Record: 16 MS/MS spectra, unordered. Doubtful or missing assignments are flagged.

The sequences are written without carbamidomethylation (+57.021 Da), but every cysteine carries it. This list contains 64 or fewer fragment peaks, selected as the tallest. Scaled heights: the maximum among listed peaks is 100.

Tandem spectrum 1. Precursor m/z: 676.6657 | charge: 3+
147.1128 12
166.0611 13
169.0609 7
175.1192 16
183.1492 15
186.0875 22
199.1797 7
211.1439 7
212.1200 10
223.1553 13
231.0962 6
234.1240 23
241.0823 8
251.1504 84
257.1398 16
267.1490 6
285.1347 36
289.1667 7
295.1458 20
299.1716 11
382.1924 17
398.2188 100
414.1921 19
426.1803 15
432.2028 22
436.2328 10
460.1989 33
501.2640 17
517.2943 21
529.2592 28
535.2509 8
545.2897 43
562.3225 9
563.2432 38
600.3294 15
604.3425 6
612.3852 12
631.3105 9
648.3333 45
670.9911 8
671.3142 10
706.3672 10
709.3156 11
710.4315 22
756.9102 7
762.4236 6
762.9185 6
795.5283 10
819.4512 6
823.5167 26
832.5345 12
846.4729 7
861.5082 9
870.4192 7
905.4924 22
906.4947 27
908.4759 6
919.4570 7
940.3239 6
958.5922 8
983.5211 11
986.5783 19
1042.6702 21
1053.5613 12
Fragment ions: none made
Possible sequences: unassigned

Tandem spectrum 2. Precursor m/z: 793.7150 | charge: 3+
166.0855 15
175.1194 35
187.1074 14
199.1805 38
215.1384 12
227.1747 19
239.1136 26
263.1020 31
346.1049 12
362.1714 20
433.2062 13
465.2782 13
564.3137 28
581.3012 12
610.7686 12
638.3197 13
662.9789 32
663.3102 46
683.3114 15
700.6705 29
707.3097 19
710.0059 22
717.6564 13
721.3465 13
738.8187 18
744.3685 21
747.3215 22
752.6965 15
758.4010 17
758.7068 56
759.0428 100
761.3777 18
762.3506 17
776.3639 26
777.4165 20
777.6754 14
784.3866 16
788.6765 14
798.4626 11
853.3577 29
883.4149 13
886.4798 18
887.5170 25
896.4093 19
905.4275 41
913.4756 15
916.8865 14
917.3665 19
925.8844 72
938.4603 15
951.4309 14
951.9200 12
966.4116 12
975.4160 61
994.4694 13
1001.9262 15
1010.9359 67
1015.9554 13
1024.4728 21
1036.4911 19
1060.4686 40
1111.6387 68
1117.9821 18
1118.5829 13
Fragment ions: none made
Possible sequences: no confident match

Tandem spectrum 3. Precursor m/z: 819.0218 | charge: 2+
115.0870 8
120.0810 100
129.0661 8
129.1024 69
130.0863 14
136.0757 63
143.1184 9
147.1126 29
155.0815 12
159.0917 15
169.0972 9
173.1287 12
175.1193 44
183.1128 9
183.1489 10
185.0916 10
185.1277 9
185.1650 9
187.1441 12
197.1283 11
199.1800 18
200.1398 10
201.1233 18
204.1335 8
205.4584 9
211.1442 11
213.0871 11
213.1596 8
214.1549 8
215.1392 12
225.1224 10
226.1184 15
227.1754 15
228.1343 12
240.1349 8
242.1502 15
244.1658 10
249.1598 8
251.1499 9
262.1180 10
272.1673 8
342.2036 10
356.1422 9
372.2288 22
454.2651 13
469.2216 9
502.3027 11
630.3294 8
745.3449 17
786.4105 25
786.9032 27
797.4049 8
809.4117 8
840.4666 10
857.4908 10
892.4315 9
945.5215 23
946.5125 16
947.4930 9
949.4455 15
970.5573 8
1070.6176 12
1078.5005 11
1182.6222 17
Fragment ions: none made
Possible sequences: no confident match

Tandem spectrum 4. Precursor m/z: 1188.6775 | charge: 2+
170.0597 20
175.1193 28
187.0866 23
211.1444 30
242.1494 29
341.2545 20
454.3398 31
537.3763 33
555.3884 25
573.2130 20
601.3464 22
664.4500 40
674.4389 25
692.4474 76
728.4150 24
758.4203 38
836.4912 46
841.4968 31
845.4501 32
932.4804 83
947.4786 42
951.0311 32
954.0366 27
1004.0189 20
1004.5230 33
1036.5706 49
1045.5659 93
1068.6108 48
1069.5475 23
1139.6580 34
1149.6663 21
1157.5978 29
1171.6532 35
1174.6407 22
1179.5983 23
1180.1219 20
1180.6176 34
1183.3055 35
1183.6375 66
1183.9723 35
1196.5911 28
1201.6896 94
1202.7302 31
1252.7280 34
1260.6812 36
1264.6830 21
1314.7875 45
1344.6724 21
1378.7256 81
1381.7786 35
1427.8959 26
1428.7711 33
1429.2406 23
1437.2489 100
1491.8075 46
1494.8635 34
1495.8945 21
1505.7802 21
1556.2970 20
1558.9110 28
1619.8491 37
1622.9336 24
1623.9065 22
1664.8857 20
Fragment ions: none made
Possible sequences: no peptide assigned

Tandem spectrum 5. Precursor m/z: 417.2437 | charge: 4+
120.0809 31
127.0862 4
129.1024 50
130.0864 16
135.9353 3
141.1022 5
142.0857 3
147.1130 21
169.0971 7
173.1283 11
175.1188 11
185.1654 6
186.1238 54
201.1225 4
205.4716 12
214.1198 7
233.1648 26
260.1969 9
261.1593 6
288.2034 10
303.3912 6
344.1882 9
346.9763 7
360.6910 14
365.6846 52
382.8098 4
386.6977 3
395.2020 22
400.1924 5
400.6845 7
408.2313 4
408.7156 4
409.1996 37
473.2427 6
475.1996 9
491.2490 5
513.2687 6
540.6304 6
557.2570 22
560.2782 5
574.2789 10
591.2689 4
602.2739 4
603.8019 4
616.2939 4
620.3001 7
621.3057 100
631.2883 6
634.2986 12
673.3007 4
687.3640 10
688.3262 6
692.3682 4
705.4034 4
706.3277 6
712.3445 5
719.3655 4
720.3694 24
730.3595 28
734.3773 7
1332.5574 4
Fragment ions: none made
Possible sequences: unassigned

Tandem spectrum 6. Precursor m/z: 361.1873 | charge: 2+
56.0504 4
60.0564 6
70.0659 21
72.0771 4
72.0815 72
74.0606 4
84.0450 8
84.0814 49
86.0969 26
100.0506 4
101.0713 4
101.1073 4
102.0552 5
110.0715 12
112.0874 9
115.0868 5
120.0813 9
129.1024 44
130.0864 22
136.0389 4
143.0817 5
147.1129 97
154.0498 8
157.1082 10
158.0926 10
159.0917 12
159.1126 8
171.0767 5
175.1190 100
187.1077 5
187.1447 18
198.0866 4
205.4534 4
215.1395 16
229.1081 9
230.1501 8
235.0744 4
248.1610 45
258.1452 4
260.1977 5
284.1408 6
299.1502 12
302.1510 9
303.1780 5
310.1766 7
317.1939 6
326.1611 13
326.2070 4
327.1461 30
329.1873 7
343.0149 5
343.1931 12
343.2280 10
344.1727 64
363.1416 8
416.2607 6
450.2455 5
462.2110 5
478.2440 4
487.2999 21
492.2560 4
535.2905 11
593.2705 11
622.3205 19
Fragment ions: 72.08 -> imm(V), 112.09 -> imm(R-NH3), 157.11 -> y1-H2O+, 158.09 -> y1-NH3+, 171.08 -> b2-CH4SO+, 175.12 -> y1+, 235.07 -> b2+, 317.19 -> y3+, 329.19 -> prec-CH4SO++, 416.26 -> y4+, 487.30 -> y5+
Possible sequences:
- SM[Oxidation]AVAAR (50%)

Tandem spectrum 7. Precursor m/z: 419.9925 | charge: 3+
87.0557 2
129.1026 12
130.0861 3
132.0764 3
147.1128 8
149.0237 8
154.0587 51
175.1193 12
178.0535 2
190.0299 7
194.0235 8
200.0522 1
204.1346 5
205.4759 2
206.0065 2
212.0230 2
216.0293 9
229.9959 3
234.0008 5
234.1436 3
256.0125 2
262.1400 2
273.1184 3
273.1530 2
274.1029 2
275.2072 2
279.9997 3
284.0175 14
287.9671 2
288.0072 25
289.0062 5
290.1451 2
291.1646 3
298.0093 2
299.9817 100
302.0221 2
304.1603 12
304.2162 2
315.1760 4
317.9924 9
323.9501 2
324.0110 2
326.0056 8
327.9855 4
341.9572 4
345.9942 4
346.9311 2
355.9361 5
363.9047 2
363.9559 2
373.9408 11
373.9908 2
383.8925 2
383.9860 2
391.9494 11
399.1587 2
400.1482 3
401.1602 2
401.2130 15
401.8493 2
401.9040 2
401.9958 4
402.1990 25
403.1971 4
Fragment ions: none made
Possible sequences: not identified

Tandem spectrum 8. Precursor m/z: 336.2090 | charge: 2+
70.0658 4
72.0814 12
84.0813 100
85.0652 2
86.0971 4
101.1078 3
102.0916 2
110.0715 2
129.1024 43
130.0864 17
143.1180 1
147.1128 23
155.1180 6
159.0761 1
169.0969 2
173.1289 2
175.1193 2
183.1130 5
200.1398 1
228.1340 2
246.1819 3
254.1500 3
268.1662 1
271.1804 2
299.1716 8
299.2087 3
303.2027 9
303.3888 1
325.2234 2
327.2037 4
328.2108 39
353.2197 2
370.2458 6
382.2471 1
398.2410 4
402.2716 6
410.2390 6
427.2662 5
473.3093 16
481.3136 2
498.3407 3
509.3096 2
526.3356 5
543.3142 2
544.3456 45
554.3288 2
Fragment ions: none made
Possible sequences: no confident match

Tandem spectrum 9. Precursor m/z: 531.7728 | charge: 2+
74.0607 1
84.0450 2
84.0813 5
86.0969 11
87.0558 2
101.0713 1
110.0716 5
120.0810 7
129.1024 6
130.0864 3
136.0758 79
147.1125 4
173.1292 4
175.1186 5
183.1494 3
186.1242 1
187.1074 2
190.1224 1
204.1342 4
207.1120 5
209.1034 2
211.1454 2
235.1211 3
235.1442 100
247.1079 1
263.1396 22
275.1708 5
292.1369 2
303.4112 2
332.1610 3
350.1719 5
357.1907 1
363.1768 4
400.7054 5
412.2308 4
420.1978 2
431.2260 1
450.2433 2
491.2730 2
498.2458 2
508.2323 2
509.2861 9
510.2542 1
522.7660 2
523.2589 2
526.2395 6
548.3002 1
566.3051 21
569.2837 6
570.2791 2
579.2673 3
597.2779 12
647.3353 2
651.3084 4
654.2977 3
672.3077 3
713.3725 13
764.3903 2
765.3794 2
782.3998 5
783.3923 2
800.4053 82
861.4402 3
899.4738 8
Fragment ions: 84.05 -> imm(E-H2O), 84.08 -> imm(K-NH3), 110.07 -> imm(H), 136.08 -> imm(Y), 175.12 -> y1+, 186.12 -> internal KG, 187.11 -> internal VS, 235.14 -> a2+, 263.14 -> b2+, 332.16 -> b3-H2O+, 350.17 -> b3+, 357.19 -> y6++, 400.71 -> y7++, 450.24 -> y8++, 522.77 -> prec-H2O++, 523.26 -> prec-NH3++, 713.37 -> y6+, 782.40 -> y7-H2O+, 800.41 -> y7+, 899.47 -> y8+
Possible sequences:
- YVSSEHKGR (45%)

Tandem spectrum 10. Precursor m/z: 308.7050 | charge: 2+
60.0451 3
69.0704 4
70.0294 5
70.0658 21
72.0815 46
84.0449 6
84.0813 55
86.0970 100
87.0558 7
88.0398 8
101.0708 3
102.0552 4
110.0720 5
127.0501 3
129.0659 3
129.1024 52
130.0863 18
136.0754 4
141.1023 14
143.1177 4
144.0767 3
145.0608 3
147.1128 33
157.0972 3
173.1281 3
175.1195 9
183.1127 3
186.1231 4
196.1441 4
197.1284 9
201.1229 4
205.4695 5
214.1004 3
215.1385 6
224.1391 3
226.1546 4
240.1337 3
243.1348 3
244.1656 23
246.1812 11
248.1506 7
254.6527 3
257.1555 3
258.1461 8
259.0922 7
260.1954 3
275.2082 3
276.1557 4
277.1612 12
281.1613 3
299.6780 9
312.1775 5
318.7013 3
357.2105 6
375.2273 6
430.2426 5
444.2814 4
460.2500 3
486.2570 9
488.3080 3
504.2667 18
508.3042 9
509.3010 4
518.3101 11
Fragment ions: none made
Possible sequences: no reliable match

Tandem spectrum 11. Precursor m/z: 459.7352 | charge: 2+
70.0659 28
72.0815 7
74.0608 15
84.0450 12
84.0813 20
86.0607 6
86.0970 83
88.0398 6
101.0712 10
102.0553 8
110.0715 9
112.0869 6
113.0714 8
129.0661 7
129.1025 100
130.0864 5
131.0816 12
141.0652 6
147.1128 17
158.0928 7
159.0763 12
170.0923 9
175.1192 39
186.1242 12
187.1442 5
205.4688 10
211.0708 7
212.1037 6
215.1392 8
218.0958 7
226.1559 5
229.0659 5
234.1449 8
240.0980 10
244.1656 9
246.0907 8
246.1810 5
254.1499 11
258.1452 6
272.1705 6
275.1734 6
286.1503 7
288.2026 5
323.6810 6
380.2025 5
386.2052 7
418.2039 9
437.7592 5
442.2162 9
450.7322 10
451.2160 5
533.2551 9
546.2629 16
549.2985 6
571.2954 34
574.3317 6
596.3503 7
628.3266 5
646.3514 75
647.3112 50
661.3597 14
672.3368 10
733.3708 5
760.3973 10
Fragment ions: 74.06 -> imm(T), 84.05 -> imm(E-H2O), 86.10 -> imm(L/I), 101.07 -> imm(Q), 102.06 -> imm(E), 112.09 -> imm(R-NH3), 131.08 -> a2+, 141.07 -> b2-H2O+, 158.09 -> y1-NH3+, 159.08 -> b2+, 175.12 -> y1+, 244.17 -> a3+, 254.15 -> b3-H2O+, 286.15 -> y2-H2O+, 418.20 -> y3+, 450.73 -> prec-H2O++, 546.26 -> y4+, 647.31 -> y5+, 760.40 -> y6+
Possible sequences:
- GTITQNER (90%)
Chemical formula: C36H63N13O15
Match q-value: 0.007

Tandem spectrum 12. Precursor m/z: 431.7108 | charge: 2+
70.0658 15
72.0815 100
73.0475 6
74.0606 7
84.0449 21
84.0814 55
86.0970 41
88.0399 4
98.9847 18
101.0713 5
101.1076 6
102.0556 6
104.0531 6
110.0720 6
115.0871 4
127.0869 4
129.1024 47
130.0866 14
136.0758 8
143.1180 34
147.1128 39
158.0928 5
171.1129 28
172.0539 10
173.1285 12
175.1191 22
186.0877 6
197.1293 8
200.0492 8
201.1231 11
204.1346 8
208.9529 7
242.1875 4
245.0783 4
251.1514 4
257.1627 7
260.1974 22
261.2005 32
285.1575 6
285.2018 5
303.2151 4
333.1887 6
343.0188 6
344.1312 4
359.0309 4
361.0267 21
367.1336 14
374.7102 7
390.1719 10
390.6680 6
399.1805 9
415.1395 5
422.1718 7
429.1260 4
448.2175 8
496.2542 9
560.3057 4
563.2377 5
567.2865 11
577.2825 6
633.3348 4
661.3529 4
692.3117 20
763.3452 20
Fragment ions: 72.08 -> imm(V), 84.04 -> imm(E-H2O), 84.08 -> imm(K-NH3), 88.04 -> imm(D), 101.11 -> imm(K), 102.06 -> imm(E), 129.10 -> y1-H2O+, 130.09 -> y1-NH3+, 143.12 -> a2+, 147.11 -> y1+, 171.11 -> b2+, 577.28 -> y5+, 692.31 -> y6+, 763.35 -> y7+
Possible sequences:
- VADEDSVK (75%)

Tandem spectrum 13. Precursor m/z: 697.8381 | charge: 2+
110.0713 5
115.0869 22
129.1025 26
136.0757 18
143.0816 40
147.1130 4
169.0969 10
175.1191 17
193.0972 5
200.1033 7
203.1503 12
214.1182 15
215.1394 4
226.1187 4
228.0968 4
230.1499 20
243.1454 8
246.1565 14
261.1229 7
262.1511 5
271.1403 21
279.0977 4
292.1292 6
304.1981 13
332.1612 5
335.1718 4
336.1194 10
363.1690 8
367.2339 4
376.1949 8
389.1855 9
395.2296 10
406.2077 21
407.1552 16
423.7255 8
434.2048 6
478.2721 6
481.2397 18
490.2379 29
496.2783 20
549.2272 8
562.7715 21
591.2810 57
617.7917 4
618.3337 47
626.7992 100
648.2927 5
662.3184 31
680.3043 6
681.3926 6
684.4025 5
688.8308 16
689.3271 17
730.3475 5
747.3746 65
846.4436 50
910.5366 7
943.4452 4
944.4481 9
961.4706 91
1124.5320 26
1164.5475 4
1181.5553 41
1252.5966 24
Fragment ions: none made
Possible sequences: not identified

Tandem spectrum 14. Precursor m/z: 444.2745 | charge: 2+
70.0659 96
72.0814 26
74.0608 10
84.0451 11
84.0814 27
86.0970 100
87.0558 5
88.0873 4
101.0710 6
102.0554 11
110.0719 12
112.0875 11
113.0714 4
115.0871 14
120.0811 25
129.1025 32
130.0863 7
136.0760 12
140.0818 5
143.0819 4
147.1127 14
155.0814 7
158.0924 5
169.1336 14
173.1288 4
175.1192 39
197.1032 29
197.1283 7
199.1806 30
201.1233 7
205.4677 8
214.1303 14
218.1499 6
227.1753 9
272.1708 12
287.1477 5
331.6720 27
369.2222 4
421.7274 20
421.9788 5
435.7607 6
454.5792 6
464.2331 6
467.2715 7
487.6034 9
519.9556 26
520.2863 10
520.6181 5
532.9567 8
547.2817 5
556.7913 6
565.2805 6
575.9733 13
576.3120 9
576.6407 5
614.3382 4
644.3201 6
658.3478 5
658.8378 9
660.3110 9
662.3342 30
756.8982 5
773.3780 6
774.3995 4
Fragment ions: none made
Possible sequences: no reliable match

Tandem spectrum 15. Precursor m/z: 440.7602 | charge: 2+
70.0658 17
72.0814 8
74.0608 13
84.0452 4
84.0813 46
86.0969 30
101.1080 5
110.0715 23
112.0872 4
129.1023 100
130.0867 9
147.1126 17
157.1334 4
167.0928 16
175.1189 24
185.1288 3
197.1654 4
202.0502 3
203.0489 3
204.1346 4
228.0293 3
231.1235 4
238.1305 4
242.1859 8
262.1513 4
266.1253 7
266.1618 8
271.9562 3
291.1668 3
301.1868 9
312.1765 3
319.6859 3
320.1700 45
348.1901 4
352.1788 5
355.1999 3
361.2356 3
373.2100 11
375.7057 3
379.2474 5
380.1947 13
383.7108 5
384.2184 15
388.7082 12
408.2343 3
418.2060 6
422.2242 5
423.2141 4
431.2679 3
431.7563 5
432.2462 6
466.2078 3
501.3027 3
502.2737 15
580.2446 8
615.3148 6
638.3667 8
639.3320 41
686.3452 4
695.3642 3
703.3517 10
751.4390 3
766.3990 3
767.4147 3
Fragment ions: 72.08 -> imm(V), 84.08 -> imm(K-NH3), 86.10 -> imm(L/I), 101.11 -> imm(K), 110.07 -> imm(H), 112.09 -> imm(R-NH3), 175.12 -> y1+, 242.19 -> b2+, 320.17 -> y5++, 361.24 -> b3-H2O+, 375.71 -> y6-NH3++, 379.25 -> b3+, 384.22 -> y6++, 431.76 -> prec-H2O++, 432.25 -> prec-NH3++, 502.27 -> y4+, 639.33 -> y5+
Possible sequences:
- IKHNNVR (25%)

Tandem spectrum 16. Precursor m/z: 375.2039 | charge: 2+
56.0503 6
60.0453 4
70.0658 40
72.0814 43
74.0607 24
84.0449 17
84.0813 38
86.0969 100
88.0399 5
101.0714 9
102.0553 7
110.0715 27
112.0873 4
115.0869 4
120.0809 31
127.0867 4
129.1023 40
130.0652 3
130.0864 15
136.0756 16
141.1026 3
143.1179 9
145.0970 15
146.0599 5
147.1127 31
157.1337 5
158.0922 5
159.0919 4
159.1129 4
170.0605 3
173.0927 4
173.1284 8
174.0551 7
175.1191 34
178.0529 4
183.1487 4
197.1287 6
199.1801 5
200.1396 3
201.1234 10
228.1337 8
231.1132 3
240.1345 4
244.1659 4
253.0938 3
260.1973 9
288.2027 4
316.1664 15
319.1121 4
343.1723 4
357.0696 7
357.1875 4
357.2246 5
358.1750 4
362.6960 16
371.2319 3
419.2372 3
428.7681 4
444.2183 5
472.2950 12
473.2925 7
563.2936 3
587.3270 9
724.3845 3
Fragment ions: none made
Possible sequences: none found

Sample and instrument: Sample: Homo sapiens. The protease here was trypsin. Acquisition details: instrument Q Exactive HF, fragmentation HCD.